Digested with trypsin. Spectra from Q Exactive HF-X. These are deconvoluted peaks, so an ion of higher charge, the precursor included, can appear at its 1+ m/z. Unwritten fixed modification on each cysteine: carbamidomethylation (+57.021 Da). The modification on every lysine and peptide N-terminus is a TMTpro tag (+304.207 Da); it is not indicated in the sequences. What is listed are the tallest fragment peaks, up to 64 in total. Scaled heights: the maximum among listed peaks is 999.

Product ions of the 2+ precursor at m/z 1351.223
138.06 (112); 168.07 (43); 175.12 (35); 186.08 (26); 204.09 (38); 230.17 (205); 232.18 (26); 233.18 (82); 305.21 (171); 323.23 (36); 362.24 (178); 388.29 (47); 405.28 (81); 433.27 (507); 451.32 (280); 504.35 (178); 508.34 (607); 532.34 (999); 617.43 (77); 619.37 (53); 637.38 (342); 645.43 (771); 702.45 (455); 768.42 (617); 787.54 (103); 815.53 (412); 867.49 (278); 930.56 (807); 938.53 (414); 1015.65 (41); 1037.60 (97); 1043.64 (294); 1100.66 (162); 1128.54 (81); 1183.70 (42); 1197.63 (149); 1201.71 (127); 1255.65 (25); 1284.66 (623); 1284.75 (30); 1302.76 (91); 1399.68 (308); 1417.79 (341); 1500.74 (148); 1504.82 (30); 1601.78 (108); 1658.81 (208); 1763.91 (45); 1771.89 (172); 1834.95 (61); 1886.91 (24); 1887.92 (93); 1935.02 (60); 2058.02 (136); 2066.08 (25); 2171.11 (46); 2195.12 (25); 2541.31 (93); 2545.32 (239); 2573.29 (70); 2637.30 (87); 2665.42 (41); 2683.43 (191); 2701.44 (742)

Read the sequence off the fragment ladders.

Precursor m/z 1351.223, charge 2+, neutral mass 2700.431 Da.

In the y series, reading runs from the C-terminus and begins at water plus a proton (19.018):
y1 451.32: +432.30 = K(+304.21)
y2 508.34: +57.02 = G
y3 637.38: +129.04 = E
y4 768.42: +131.04 = M
y5 867.49: +99.07 = V
y6 938.53: +71.04 = A
y7 1037.60: +99.07 = V
y8 1197.63: +160.03 = C(+57.02)
y9 1284.66: +87.03 = S
y10 1399.68: +115.02 = a mass that would fit D
y11 1500.74: +101.06 = T
y12 1601.78: +101.04 = T
y13 1658.81: +57.03 = G
y14 1771.89: +113.08 = L/I
y15 1886.91: +115.02 = D
The last y ion falls 814.53 short of MH+, which corresponds to a gap of unknown composition

The b-ion series, read from the N-terminus, with a start of 1.007 (one proton):
b1 362.24: +361.23 = G with the terminal +304.21
b2 433.27: +71.03 = A
b3 532.34: +99.07 = V
b4 645.43: +113.09 = L/I
b5 702.45: +57.02 = G
b6 815.53: +113.08 = L/I
b7 930.56: +115.03 = D
b8 1043.64: +113.08 = L/I
b9 1100.66: +57.02 = G
b10 1201.71: +101.05 = T
b11 1302.76: +101.05 = T
b12 1417.79: +115.03 = a mass that would fit D
b13 1504.82: +87.03 = S
b15 1763.91: +259.09 = tentatively C(+57.02) + V, or M + Q, order unknown
b16 1834.95: +71.04 = A

Result: GAVLGLDLGTT(115.03 Da)SCVAVMEGK, incomplete where a mass is shown. I and L are not distinguished.

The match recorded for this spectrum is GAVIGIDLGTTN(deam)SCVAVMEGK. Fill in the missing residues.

- N(deam): calculated 115.027, observed 115.03
Calculated mass 2700.432 Da; observed 2700.431 Da.

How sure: 99%
What each peak is: y1 = 451.32, y2 = 508.34, y3 = 637.38, y4 = 768.42, y5 = 867.49, y6 = 938.53, y7 = 1037.60, y8 = 1197.63, y9 = 1284.66, y10 = 1399.68, y11 = 1500.74, y12 = 1601.78, y13 = 1658.81, y14 = 1771.89, y15 = 1886.91, b1 = 362.24, b2 = 433.27, b3 = 532.34, b4 = 645.43, b5 = 702.45, b6 = 815.53, b7 = 930.56, b8 = 1043.64, b9 = 1100.66, b10 = 1201.71, b11 = 1302.76, b12 = 1417.79, b13 = 1504.82, b15 = 1763.91, b16 = 1834.95, y3-H2O = 619.37, b10-H2O = 1183.70, b11-H2O = 1284.75, a2 = 405.28, a3 = 504.35, a4 = 617.43, a6 = 787.54, a8 = 1015.65, p = 2701.44, cleaved tag = 305.21